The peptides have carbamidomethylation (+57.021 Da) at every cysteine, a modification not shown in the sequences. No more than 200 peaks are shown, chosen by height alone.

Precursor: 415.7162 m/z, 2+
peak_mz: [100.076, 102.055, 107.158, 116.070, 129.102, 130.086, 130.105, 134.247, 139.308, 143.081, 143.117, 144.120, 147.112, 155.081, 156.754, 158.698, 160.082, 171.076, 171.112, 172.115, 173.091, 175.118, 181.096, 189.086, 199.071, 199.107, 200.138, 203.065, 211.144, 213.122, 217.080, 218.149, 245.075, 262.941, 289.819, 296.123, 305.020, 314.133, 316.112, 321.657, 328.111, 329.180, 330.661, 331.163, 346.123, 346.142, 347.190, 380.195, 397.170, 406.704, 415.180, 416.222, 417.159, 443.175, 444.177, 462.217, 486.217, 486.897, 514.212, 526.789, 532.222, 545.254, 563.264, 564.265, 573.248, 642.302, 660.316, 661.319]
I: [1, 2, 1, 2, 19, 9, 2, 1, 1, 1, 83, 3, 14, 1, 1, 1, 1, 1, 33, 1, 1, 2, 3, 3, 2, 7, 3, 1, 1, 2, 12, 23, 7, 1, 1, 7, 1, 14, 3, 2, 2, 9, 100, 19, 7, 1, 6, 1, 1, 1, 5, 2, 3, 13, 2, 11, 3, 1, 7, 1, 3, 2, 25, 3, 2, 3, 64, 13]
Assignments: 147.112 y1 +K; 218.149 y2 +A; 347.190 y3 +E; 462.217 y4 +D; 563.264 y5 +T; 660.316 y6 +P; 330.661 y6^2+; 380.195 y7^2+ +V; 171.112 b2 +AV; 129.102 y1-18; 130.086 y1-17; 200.138 y2-18; 329.180 y3-18; 545.254 y5-18; 642.302 y6-18; 321.657 y6-18^2+; 143.117 a2; 406.704 precursor-18^2+; 181.096 internal PT-18; 189.086 internal TD-28; 199.071 internal TD-18; 199.107 internal PT; 217.080 internal TD; 245.075 internal DE; 296.123 internal PTD-18; 314.133 internal PTD; 316.112 internal DEA; 328.111 internal TDE-18; 346.123 internal TDE; 417.159 internal TDEA; 443.175 internal PTDE; 514.212 internal PTDEA; 102.055 imm E; 130.105 y1-18 isotope; 144.120 a2 isotope; 172.115 b2 isotope; 331.163 y6^2+ isotope; 444.177 internal PTDE isotope; 564.265 y5 isotope; 661.319 y6 isotope
Suggested sequence: AVPTDEAK
Probability: 99%
Mods: none | Formula: C35H59N9O14 | Theoretical neutral mass: 829.4181 Da | Precursor mass error: -0.4 ppm | Bond coverage: 7 of 7 | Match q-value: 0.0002 | Species: Brugia malayi | Precursor neutral mass: 829.418 Da

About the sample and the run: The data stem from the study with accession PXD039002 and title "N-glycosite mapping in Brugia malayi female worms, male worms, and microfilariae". Sample source (organism): Brugia malayi. Sample conditions: material: whole worms; time: adult male; treatment: PNGase F deglycosylation in 18O water; extract: total tryptic peptides (no enrichment). The digestion used trypsin. Instrument used: Q Exactive.